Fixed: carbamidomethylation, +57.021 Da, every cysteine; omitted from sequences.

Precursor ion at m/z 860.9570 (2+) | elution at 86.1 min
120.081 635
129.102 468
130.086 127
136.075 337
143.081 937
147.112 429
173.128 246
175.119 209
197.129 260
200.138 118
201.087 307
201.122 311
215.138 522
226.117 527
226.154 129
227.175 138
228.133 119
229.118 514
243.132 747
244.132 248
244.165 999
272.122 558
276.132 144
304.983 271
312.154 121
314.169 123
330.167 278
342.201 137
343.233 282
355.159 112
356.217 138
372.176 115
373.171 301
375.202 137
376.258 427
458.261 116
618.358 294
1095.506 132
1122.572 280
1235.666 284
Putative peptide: GSVELLEEFVFQVPK
Confidence: 99%
Lower-ranked matches: nothing close
Modified residues: none
Monoisotopic mass: 1719.9083 Da
Error: -5.2 ppm
Intensity explained: 45%
Cleavages seen: 8 of 14
Protein's organism: Mus musculus
Precursor neutral mass: 1719.899 Da
Stretches of unproven order: G1-V3, E7-V10, F11-Q12
Annotation: 147.112 is y1 +K, 244.165 is y2 +P, 343.233 is y3 +V, 618.358 is y5 +FQ, 1122.572 is y9, 1235.666 is y10 +L, 244.132 is b3 +GSV, 373.171 is b4 +E, 129.102 is y1-H2O, 130.086 is y1-NH3, 226.154 is y2-H2O, 226.117 is b3-H2O, 355.159 is b4-H2O, 342.201 is internal VEL, 356.217 is internal ELL, 372.176 is internal LEE, 375.202 is internal VFQ, 120.081 is Imm-F

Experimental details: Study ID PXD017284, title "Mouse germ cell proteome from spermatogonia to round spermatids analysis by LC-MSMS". Source organism: Mus musculus. Lysis in urea/thiourea/SDS buffer, DTT reduction, IAM alkylation, trypsin digestion; high-pH reversed-phase fractionation into five fractions; Ultimate 3000 nanoLC with Q Exactive HF data-dependent MS/MS. Experimental condition: material: male germ cells; fraction: fraction 3. The protein sample was treated with trypsin for digestion. Instrument used: Q Exactive HF. Fragmentation used: HCD.